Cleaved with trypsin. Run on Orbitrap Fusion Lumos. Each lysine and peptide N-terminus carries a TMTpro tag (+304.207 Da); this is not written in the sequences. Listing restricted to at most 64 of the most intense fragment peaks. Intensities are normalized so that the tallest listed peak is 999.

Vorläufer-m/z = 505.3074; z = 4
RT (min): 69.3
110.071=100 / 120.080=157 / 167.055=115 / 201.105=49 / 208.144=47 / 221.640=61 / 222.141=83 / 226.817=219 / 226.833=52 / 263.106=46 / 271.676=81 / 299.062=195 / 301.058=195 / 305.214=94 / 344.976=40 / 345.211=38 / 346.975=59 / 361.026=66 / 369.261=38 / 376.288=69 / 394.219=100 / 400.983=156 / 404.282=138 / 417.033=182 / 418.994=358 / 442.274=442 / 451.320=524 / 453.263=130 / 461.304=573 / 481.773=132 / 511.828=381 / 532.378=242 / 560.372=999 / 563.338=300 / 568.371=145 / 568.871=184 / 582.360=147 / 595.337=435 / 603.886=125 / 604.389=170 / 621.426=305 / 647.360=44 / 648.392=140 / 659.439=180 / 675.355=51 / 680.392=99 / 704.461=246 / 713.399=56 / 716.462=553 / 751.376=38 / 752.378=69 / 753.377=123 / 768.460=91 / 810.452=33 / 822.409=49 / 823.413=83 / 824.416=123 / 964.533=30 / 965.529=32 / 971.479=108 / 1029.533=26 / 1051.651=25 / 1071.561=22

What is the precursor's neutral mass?
2017.200 Da, i.e. (m/z − 1.00728) × 4.

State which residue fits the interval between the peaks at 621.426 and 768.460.
The interval measures 147.034 and matches methionine (M) with oxidation, residue mass 147.035.

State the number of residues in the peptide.
15 amino acid residues.

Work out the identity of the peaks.
ion	m/z
y1	451.320
y3	621.426
y4	768.460
y5^2	453.263
y6^2	481.773
y9^2	595.337
y11^2	680.392
b1	404.282
b2	461.304
b3	560.372
b4	659.439
b5	716.462
y4-64	704.461
y9-64^2	563.338
y11-64^2	648.392
a1	376.288
a3	532.378
H immonium	110.071
intact tag	305.214

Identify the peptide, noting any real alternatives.
  VGVVGIGGLGHM[Oxidation]GIK (prob. 0.99)

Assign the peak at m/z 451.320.
The annotation at m/z 451.320 is y1, which stands for the last residue (K), charge 1+.

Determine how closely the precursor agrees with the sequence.
The mass error is +0.1 ppm, as the calculated m/z is 505.3074.

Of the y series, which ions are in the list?
y1, y3, y4, y5, y6, y9 and y11.